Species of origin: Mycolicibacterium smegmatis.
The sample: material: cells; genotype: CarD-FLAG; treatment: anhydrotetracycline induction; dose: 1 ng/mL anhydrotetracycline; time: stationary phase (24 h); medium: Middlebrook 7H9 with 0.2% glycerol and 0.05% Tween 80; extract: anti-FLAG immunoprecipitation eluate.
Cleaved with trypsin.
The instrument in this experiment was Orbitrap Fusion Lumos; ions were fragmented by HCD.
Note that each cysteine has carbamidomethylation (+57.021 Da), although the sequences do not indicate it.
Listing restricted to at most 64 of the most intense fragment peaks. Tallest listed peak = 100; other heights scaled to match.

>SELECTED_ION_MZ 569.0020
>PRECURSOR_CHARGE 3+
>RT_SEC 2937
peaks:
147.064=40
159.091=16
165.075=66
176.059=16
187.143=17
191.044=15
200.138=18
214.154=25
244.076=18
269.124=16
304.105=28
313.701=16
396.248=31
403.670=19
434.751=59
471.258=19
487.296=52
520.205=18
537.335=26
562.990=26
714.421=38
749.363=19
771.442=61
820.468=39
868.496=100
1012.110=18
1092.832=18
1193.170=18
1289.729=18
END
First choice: QLAKLPWPGNIAQLR (0.90)
Modified residues: none
Formula: C79H129N23O19
Calculated monoisotopic mass: 1703.9835 Da
Mass error: +0.4 ppm
Intensity explained: 57%
Bonds covered: 5 of 14
Protein match: Propane 2-monooxygenase operon transcriptional activator MimR (mimR, A0QTU7)
Position in protein: 491-505
Organism: Mycolicibacterium smegmatis
Neutral mass: 1703.984 Da
Order not fixed by the main ion series: Q1-W7, N10-I11, Q13-R15
Identified fragments: 487.296: y4; 714.421: y6; 771.442: y7; 868.496: y8; 434.751: y8(2+); 1289.729: b12; 537.335: b5-NH3; 820.468: b7-NH3; 214.154: a2; 562.990: prec-H2O(3+); 200.138: internal-AK; 269.124: internal-PGN; 159.091: imm. W